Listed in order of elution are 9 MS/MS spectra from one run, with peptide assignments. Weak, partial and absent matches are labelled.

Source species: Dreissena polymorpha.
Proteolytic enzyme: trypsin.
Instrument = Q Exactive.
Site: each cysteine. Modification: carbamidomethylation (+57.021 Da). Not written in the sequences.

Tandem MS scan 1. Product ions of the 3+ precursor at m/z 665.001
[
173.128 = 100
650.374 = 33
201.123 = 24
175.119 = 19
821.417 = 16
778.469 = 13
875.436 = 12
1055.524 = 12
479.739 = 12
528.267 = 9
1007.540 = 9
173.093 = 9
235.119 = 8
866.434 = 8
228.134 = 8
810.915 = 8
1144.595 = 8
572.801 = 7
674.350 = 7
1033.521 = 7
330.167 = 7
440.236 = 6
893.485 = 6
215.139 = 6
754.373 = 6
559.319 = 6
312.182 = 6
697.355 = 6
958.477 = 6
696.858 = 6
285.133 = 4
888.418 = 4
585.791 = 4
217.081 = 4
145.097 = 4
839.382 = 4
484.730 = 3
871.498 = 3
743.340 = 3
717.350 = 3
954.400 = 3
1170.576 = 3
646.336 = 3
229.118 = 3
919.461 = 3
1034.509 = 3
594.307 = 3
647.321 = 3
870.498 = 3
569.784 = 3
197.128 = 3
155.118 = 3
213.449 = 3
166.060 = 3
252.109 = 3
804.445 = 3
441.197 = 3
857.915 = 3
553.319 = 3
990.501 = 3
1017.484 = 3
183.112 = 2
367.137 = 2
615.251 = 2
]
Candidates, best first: no confident match
Measured neutral mass: 1991.981 Da

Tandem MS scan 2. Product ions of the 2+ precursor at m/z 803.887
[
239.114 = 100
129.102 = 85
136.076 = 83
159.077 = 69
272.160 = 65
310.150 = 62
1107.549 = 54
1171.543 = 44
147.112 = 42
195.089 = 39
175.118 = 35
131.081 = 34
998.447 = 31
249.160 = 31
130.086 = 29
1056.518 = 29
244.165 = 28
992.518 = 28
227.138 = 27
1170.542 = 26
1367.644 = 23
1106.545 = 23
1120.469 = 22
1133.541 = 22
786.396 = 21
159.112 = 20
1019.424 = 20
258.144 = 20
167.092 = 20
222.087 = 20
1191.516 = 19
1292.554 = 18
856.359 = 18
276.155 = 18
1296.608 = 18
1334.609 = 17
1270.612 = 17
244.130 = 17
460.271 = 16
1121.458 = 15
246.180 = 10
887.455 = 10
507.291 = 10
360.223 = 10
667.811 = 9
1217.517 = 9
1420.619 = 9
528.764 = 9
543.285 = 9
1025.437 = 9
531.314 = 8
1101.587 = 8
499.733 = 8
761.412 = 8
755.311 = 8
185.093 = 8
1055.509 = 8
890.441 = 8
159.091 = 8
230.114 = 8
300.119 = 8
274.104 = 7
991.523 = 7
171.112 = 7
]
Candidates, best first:
- THAYGWETEAAIEK as its M+1 isotope | firm
Modified residues: none
Matched intensity: 37%
Organism: Dreissena polymorpha
Measured neutral mass: 1605.759 Da (M+1 peak)
Identified fragments:
| m/z | ion |
|---|---|
| 129.102 | y1-H2O |
| 130.086 | y1-NH3 |
| 136.076 | imm(Y) |
| 147.112 | y1 |
| 159.091 | imm(W) |
| 239.114 | b2 |
| 258.144 | y2-H2O |
| 276.155 | y2 |
| 310.150 | b3 |
| 460.271 | y4 |
| 531.314 | y5 |
| 761.412 | y7 |
| 890.441 | y8 |
| 1133.541 | y10 |
| 1217.517 | b11 |
| 1296.608 | y11 |
| 1367.644 | y12 |

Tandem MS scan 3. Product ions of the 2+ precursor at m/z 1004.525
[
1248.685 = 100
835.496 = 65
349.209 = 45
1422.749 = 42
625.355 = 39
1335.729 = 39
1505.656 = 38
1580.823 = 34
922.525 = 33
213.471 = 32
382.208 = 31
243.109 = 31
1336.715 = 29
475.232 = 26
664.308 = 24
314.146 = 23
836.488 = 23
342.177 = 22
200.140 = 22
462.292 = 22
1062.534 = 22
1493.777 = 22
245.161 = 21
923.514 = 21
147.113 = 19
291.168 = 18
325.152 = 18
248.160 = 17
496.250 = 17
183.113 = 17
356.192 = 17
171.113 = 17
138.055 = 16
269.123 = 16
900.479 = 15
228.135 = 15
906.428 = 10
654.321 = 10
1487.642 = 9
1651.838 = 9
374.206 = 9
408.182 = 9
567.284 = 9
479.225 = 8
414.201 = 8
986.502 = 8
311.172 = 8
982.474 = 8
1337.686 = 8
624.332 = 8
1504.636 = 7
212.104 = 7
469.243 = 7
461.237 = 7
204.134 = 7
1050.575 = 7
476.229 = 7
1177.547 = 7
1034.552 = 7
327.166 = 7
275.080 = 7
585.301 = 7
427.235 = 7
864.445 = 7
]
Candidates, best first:
- LGGQASASSPTQSPIYITTK as its M+1 isotope | firm
Modified residues: none
Matched intensity: 58%
Organism: Dreissena polymorpha
Measured neutral mass: 2007.035 Da (M+1 peak)
Identified fragments:
| m/z | ion |
|---|---|
| 147.113 | y1 |
| 171.113 | b2 |
| 200.140 | a3 |
| 228.135 | b3 |
| 243.109 | internal GGQ |
| 248.160 | y2 |
| 314.146 | internal GGQA |
| 327.166 | internal PTQ |
| 349.209 | y3 |
| 356.192 | b4 |
| 374.206 | internal PIY |
| 414.201 | internal SPTQ |
| 427.235 | b5 |
| 461.237 | internal SPIY |
| 462.292 | y4 |
| 496.250 | b6-H2O |
| 567.284 | b7-H2O |
| 585.301 | b7 |
| 624.332 | internal PTQSPI |
| 625.355 | y5 |
| 654.321 | b8-H2O |
| 835.496 | y7 |
| 922.525 | y8 |
| 1050.575 | y9 |
| 1248.685 | y11 |
| 1335.729 | y12 |
| 1422.749 | y13 |
| 1493.777 | y14 |
| 1580.823 | y15 |
| 1651.838 | y16 |

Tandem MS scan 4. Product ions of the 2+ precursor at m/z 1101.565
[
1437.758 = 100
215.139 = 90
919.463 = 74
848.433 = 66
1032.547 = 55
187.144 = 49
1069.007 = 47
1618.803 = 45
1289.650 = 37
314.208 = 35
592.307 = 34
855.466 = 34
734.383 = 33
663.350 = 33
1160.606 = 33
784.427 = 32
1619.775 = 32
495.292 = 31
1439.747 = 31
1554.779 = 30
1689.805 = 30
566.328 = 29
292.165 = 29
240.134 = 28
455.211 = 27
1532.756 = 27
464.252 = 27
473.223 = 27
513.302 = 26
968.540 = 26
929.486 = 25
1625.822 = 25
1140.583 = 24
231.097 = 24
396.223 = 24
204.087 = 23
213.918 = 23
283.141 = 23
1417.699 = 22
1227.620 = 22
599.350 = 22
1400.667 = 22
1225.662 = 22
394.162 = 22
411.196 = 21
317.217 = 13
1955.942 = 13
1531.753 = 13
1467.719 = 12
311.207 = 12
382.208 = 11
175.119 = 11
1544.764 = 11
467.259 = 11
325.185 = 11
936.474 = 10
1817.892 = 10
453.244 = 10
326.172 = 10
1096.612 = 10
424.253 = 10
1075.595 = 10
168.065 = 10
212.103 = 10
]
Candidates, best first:
- EITEYKPISPNPEELNSIK as its M+1 isotope | fair
Measured neutral mass: 2201.115 Da (M+1 peak)
Identified fragments:
| m/z | ion |
|---|---|
| 215.139 | a2 |
| 326.172 | b3-H2O |
| 394.162 | internal TEY |
| 455.211 | b4-H2O |
| 473.223 | b4 |
| 929.486 | y8 |
| 1140.583 | y10 |
| 1227.620 | y11 |
| 1437.758 | y13 |

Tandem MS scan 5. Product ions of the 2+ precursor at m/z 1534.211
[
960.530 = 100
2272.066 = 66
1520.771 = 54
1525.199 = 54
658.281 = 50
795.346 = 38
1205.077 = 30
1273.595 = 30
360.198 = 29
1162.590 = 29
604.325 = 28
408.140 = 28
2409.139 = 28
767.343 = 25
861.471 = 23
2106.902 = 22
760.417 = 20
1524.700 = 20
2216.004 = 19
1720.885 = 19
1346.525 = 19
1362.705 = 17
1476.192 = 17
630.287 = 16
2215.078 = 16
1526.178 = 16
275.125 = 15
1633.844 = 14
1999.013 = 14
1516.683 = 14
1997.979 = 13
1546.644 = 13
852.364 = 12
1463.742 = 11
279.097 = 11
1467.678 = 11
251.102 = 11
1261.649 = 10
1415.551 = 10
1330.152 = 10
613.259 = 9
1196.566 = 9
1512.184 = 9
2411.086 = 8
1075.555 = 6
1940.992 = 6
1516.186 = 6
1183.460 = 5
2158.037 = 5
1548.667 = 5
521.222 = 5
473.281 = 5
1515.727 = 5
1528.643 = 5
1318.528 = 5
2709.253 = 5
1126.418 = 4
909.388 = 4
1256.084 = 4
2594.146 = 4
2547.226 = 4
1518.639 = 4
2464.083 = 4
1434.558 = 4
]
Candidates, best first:
- DYEIHHGGCGGYSIGTTVSDVTGVMIGQR as its M+1 isotope | firm
Modified residues: only the fixed ones
Matched intensity: 89%
Organism: Dreissena polymorpha
Measured neutral mass: 3066.407 Da (M+1 peak)
Identified fragments:
| m/z | ion |
|---|---|
| 251.102 | a2 |
| 275.125 | internal HH |
| 279.097 | b2 |
| 360.198 | y3 |
| 408.140 | b3 |
| 473.281 | y4 |
| 521.222 | b4 |
| 604.325 | y5 |
| 630.287 | a5 |
| 658.281 | b5 |
| 760.417 | y7 |
| 767.343 | a6 |
| 795.346 | b6 |
| 852.364 | b7 |
| 861.471 | y8 |
| 909.388 | b8 |
| 960.530 | y9 |
| 1075.555 | y10 |
| 1126.418 | b10 |
| 1162.590 | y11 |
| 1183.460 | b11 |
| 1196.566 | y24-NH3^2 |
| 1205.077 | y24^2 |
| 1261.649 | y12 |
| 1273.595 | y25^2 |
| 1318.528 | a12 |
| 1330.152 | y26^2 |
| 1346.525 | b12 |
| 1362.705 | y13 |
| 1415.551 | b13-H2O |
| 1463.742 | y14 |
| 1467.678 | y28-NH3^2 |
| 1476.192 | y28^2 |
| 1518.639 | a14 |
| 1520.771 | y15 |
| 1524.700 | precursor-H2O^2 |
| 1525.199 | precursor-NH3^2 |
| 1528.643 | b14-H2O |
| 1546.644 | b14 |
| 1633.844 | y16 |
| 1720.885 | y17 |
| 1940.992 | y19 |
| 1997.979 | y20 |
| 2106.902 | b20 |
| 2158.037 | y21 |
| 2215.078 | y22 |
| 2272.066 | y23 |
| 2409.139 | y24 |
| 2594.146 | b25 |

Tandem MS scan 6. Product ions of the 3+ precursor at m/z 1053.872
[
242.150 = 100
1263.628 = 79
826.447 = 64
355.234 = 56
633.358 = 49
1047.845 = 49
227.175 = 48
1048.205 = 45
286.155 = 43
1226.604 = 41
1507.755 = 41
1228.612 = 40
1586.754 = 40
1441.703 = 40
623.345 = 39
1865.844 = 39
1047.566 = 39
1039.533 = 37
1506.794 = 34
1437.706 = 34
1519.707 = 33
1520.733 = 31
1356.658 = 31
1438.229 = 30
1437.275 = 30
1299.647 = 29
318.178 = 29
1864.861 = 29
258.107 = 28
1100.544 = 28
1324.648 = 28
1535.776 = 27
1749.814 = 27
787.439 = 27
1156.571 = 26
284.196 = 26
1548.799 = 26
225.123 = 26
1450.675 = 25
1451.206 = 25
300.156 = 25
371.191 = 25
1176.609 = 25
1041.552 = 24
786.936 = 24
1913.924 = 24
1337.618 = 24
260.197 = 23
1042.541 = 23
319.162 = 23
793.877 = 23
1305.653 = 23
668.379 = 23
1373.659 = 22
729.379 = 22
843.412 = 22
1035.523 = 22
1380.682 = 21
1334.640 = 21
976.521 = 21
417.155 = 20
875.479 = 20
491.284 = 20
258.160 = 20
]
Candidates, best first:
- RVHGSEGLFCTINDVIDREVLDAAGSSLK as its M+1 isotope | good
Modified residues: only the fixed ones
Matched intensity: 23%
Organism: Dreissena polymorpha
Measured neutral mass: 3158.594 Da (M+1 peak)
Identified fragments:
| m/z | ion |
|---|---|
| 260.197 | y2 |
| 300.156 | internal EGL |
| 371.191 | internal LDAA |
| 491.284 | y5 |
| 623.345 | y12^2 |
| 633.358 | y7 |
| 786.936 | y15^2 |
| 787.439 | y15^2+i |
| 793.877 | b14^2 |
| 843.412 | b15^2 |
| 1035.523 | b18^2 |
| 1263.628 | b22^2 |
| 1441.703 | b27-NH3^2 |
| 1586.754 | b14 |
| 1913.924 | b17 |

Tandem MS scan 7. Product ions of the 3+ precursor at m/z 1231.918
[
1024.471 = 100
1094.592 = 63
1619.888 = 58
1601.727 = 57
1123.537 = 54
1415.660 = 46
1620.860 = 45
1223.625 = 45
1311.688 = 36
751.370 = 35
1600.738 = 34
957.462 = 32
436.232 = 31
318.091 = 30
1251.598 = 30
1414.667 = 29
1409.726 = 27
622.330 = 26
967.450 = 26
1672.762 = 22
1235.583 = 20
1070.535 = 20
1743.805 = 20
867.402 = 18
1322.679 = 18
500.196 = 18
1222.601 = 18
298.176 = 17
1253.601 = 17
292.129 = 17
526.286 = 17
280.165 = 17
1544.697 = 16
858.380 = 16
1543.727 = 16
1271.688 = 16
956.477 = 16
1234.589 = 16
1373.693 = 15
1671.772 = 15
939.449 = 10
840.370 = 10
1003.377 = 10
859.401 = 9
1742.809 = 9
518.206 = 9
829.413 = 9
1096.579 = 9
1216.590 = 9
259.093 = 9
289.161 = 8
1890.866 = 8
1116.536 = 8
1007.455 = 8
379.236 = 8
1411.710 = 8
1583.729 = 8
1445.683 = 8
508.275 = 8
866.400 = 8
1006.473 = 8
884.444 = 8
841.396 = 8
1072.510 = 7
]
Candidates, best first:
- ELVEDGGSAVIEEEEEEDIPLSVEPLMASYTALK as its M+2 isotope | good
Modified residues: none
Matched intensity: 25%
Organism: Dreissena polymorpha
Measured neutral mass: 3692.732 Da (M+2 peak)
Identified fragments:
| m/z | ion |
|---|---|
| 298.176 | y5^2 |
| 526.286 | internal PLSVE |
| 840.370 | b9-H2O |
| 858.380 | b9 |
| 884.444 | y8 |
| 939.449 | b10-H2O |
| 957.462 | b10 |
| 1070.535 | b11 |
| 1094.592 | y10 |
| 1223.625 | y11 |
| 1322.679 | y12 |
| 1409.726 | y13 |
| 1619.888 | y15 |

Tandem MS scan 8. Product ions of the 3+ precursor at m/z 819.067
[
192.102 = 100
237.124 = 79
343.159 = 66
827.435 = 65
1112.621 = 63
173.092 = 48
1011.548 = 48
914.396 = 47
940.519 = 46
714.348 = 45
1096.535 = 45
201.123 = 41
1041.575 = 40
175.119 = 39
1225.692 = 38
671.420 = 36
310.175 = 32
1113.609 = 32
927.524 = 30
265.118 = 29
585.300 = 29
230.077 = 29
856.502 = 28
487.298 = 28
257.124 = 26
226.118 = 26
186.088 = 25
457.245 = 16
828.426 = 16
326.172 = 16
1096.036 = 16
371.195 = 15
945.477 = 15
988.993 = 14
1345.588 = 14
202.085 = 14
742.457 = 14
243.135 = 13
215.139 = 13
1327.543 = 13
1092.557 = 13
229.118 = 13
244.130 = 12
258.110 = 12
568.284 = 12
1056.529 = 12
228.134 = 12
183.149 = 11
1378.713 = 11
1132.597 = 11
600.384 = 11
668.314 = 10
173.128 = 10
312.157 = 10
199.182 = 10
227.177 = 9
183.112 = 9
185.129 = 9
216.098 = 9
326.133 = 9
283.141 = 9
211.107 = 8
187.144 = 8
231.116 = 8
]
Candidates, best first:
- YTGGTSPLDWTGSVAILEQFYK, carrying a sodium ion in place of a proton (+21.982 Da) at an undetermined site | tentative
Measured neutral mass: 2454.179 Da
Identified fragments:
| m/z | ion |
|---|---|
| 216.098 | internal TGG |
| 226.118 | internal GSV-H2O |
| 237.124 | a2 |
| 244.130 | internal GSV |
| 265.118 | b2 |
| 310.175 | y2 |
| 343.159 | internal GTSP |
| 371.195 | internal LEQ |
| 457.245 | y3 |
| 568.284 | y4-NH3 |
| 585.300 | y4 |
| 714.348 | y5 |
| 827.435 | y6 |
| 914.396 | b9 |
| 940.519 | y7 |
| 1011.548 | y8 |
| 1096.036 | y20^2 |
| 1327.543 | b13-H2O |
| 1345.588 | b13 |

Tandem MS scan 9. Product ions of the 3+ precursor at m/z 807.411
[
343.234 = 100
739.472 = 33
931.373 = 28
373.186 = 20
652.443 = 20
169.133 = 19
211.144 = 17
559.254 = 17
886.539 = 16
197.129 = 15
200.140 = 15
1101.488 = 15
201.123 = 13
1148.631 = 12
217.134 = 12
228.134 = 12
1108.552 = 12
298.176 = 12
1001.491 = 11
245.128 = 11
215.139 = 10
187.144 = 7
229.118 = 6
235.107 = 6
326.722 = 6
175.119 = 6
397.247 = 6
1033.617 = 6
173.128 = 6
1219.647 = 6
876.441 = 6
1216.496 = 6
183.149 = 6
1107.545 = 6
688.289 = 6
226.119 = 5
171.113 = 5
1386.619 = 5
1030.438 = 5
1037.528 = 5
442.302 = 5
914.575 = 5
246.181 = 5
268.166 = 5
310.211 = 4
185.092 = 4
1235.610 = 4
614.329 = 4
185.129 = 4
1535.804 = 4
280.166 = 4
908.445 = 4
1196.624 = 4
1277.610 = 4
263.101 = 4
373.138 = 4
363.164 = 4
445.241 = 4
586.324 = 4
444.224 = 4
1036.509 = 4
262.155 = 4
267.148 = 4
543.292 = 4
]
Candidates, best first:
- GLPFQADEQDVADFFSPLVPVK as its M+1 isotope | firm
Modified residues: none
Matched intensity: 51%
Organism: Dreissena polymorpha
Measured neutral mass: 2419.211 Da (M+1 peak)
Identified fragments:
| m/z | ion |
|---|---|
| 171.113 | b2 |
| 246.181 | y2 |
| 268.166 | b3 |
| 280.166 | internal SPL-H2O |
| 298.176 | internal SPL |
| 310.211 | internal PLV |
| 326.722 | y6^2 |
| 343.234 | y3 |
| 373.138 | internal DEQ |
| 373.186 | internal PFQ |
| 397.247 | internal SPLV |
| 442.302 | y4 |
| 444.224 | internal PFQA |
| 445.241 | internal FSPL |
| 543.292 | b5 |
| 559.254 | internal PFQAD |
| 614.329 | b6 |
| 652.443 | y6 |
| 688.289 | internal PFQADE |
| 739.472 | y7 |
| 886.539 | y8 |
| 1033.617 | y9 |
| 1101.488 | b10 |
| 1148.631 | y10 |
| 1386.619 | b13 |